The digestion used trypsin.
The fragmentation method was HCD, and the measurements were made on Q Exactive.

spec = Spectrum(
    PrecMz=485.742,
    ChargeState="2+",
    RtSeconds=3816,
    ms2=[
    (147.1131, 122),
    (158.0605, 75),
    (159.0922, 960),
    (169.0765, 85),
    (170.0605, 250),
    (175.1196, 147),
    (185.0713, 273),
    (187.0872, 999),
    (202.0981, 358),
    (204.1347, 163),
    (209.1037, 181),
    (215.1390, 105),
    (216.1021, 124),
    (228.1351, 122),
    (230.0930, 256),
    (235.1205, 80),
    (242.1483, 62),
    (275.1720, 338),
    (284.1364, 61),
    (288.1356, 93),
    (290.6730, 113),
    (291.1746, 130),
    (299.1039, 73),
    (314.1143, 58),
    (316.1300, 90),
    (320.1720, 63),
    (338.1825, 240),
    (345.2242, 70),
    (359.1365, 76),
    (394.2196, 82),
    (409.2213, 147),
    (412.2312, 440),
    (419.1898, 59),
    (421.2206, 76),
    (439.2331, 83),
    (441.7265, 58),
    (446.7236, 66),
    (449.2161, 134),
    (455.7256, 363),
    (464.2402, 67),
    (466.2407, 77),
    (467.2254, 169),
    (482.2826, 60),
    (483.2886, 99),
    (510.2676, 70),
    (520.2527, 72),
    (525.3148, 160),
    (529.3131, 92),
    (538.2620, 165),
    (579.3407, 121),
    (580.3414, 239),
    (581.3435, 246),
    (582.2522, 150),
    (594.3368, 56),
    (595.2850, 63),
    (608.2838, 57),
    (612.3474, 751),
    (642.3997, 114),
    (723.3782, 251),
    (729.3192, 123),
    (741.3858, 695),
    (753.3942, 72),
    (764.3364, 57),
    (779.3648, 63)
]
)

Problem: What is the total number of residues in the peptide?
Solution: Residue count: 8.

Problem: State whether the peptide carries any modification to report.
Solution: Yes, this peptide carries carbamylation on the N-terminus.

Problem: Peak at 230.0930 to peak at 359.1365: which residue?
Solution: The gap amounts to 129.0435; the matching residue is glutamate (E) at residue mass 129.0426.

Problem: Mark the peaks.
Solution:
mz,ion
147.1131,y1 +K
204.1347,y2 +G
275.1720,y3 +A
412.2312,y4 +H
525.3148,y5 +L
612.3474,y6 +S
741.3858,y7 +E
230.0930,b1 +(+43.01)-W
359.1365,b2 +E
394.2196,y4-H2O
594.3368,y6-H2O
723.3782,y7-H2O
202.0981,a1
209.1037,internal HA
320.1720,internal SLH-H2O
338.1825,internal SLH
409.2213,internal SLHA
467.2254,internal ESLH
159.0922,imm(W)

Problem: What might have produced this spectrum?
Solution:
- (+43.01)-WESLHAGK: 90%

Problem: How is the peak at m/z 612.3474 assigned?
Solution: The identity of the m/z 612.3474 peak is y6: the last 6 residues (SLHAGK), charge 1+.

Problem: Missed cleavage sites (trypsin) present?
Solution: None.